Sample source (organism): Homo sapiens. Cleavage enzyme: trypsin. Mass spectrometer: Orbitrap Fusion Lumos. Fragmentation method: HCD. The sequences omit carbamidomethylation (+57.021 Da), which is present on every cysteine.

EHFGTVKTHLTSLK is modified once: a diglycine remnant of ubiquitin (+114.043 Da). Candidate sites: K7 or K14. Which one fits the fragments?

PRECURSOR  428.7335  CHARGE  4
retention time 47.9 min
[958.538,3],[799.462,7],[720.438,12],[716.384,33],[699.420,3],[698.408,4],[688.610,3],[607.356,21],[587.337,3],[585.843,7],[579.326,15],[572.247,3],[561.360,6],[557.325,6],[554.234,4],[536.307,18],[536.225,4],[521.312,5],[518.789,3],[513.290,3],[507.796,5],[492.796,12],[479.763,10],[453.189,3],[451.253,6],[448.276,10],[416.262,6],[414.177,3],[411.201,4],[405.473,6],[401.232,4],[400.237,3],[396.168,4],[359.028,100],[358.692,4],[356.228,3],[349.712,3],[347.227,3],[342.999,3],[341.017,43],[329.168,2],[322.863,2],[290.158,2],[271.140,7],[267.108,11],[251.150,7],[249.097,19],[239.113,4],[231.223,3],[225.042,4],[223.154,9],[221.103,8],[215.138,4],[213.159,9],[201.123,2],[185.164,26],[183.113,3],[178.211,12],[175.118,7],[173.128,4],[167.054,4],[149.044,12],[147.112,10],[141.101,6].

y1 at 147.112, y4 at 448.276 and y7 at 799.462 will fit K7 but will not fit K14. Modified at K7: EHFGTVK[+114.0429]THLTSLK.

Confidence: firm
What each peak is:
249.097: b2-H2O
267.108: b2
147.112: y1
448.276: y4
799.462: y7
561.360: y5
521.312: y8++
554.234: b5-H2O
239.113: a2
396.168: b3-H2O
453.189: b4-H2O
349.712: y6++
400.237: y7++
414.177: b3
347.227: y3
572.247: b5